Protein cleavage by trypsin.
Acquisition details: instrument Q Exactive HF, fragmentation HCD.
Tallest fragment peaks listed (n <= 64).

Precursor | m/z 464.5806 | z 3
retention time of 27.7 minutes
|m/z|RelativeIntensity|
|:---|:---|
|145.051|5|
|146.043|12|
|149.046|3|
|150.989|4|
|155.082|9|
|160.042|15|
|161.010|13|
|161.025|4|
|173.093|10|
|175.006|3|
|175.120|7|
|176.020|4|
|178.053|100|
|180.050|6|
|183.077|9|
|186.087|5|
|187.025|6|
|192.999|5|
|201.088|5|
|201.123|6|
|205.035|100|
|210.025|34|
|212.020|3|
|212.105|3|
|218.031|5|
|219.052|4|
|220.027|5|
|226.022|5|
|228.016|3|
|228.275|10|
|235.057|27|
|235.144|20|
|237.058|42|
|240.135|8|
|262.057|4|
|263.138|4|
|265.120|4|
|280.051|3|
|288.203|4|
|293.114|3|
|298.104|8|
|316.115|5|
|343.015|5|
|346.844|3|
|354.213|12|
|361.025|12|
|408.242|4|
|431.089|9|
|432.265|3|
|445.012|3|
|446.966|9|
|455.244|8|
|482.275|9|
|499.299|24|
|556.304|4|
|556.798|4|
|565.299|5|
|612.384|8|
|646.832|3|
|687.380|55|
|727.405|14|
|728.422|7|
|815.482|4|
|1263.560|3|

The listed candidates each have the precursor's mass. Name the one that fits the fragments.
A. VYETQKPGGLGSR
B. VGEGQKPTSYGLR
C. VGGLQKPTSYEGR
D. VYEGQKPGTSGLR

D. Count of matched b and y ions: 5 for A, 3 for B, 2 for C and 9 for D.

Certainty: 99%
Marked peaks: [(175.120, "y1"), (288.203, "y2"), (432.265, "y4"), (687.380, "y7"), (815.482, "y8"), (408.242, "y8^2+"), (565.299, "y11^2+"), (646.832, "y12^2+"), (263.138, "b2"), (556.304, "y11-H2O^2+"), (556.798, "y11-NH3^2+"), (235.144, "a2")]